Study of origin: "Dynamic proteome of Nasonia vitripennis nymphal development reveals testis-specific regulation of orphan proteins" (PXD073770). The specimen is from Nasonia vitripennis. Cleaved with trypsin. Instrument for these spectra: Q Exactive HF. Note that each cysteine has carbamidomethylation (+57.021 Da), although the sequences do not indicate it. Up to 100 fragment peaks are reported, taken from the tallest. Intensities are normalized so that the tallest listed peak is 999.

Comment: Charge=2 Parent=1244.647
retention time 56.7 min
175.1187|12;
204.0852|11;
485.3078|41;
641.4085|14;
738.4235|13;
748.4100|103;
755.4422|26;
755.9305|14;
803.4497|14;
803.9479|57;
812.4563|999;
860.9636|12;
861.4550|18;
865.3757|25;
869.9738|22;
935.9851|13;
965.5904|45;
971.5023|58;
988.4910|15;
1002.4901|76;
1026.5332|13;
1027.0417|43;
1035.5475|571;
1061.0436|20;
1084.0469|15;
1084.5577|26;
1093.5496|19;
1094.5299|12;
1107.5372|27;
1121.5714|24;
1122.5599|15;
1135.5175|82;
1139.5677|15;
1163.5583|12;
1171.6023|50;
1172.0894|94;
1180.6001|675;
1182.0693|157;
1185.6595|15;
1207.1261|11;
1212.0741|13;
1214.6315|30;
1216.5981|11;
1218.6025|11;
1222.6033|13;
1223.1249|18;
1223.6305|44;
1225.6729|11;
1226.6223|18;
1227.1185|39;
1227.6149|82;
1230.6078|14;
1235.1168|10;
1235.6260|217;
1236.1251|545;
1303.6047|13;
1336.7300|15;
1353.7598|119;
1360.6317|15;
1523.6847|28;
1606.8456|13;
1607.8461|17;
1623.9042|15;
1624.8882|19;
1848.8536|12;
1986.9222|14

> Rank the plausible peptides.
VFGDSLMDNRPAGYPLNRPIQK (confidence 99%)

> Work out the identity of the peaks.
485.3078 = y4; 641.4085 = y5; 738.4235 = y6-NH3; 803.9479 = y14-NH3++; 812.4563 = y14++; 860.9636 = y15-H2O++; 861.4550 = y15-NH3++; 865.3757 = b8; 869.9738 = y15++; 965.5904 = y8; 1002.4901 = b18++; 1026.5332 = y18-H2O++; 1027.0417 = y18-NH3++; 1035.5475 = y18++; 1084.0469 = y19-H2O++; 1084.5577 = y19-NH3++; 1121.5714 = y20++; 1135.5175 = b10; 1235.6260 = precursor-H2O++; 1236.1251 = precursor-NH3++; 1303.6047 = b12; 1336.7300 = y12-NH3; 1353.7598 = y12; 1360.6317 = b13; 1523.6847 = b14; 1623.9042 = y14

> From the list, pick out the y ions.
y4, y5, y8, y12, y14, y15, y18 and y20.